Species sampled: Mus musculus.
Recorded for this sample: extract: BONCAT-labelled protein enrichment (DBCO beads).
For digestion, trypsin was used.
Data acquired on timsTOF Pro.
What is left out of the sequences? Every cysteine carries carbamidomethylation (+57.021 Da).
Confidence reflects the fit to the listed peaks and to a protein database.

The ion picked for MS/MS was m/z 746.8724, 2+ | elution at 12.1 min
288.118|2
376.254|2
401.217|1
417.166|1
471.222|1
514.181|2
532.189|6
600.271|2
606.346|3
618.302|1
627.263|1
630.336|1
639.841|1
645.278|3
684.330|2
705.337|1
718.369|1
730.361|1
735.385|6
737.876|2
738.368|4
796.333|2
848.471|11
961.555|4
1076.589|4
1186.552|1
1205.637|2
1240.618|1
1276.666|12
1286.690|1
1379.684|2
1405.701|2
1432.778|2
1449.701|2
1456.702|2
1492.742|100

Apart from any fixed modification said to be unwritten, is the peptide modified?
No, none to report.

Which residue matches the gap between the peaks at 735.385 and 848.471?
The separation is 113.086, consistent with leucine or isoleucine (L/I) at residue mass 113.084.

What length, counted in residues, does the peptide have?
Number of residues: 13.

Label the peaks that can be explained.
288.118 (b3), 376.254 (y3), 417.166 (b4), 514.181 (b5-H2O), 532.189 (b5), 606.346 (y5), 627.263 (b6-H2O), 645.278 (b6), 718.369 (y6-NH3), 735.385 (y6), 737.876 (precursor-H2O++), 738.368 (precursor-NH3++), 848.471 (y7), 961.555 (y8), 1076.589 (y9), 1205.637 (y10), 1276.666 (y11), 1405.701 (y12), 1492.742 (precursor)

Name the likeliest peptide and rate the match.
* SEAEDILETEKTK (0.99)

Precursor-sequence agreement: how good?
Error in ppm: -0.1 (calculated m/z 746.8725).

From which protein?
Plasminogen receptor (KT) (Plgrkt, Q9D3P8), residues 108 to 120.